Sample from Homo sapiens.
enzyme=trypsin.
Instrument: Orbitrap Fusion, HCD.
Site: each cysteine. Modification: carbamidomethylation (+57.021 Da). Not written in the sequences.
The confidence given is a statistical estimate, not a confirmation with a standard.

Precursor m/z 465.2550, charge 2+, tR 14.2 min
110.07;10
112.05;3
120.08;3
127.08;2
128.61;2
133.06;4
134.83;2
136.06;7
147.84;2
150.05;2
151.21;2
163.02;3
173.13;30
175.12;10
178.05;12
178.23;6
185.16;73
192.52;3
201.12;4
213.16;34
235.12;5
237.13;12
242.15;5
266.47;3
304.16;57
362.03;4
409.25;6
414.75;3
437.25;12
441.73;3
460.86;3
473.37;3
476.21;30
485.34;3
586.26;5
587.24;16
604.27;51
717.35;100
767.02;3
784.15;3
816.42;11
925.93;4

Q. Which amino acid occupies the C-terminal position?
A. Arginine (R)

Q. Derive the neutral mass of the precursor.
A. Applying (m/z − 1.00728) × 2 yields 928.495 Da.

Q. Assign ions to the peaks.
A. y1 (175.12) | y2 (304.16) | y4 (476.21) | y5 (604.27) | y6 (717.35) | y7 (816.42) | b2 (213.16) | y5-H2O (586.26) | y5-NH3 (587.24) | a2 (185.16) | int IQ (242.15)

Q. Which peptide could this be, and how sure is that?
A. LVIQGDER [99%]

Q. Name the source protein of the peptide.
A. Epidermal growth factor receptor (EGFR, P00533), residues 979 to 986.

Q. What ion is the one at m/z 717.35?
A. The peak at m/z 717.35 is assigned to y6, which represents the last 6 residues (IQGDER), charge 1+.

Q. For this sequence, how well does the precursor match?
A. The theoretical value, m/z 465.2562, yields a relative error of -2.5 ppm.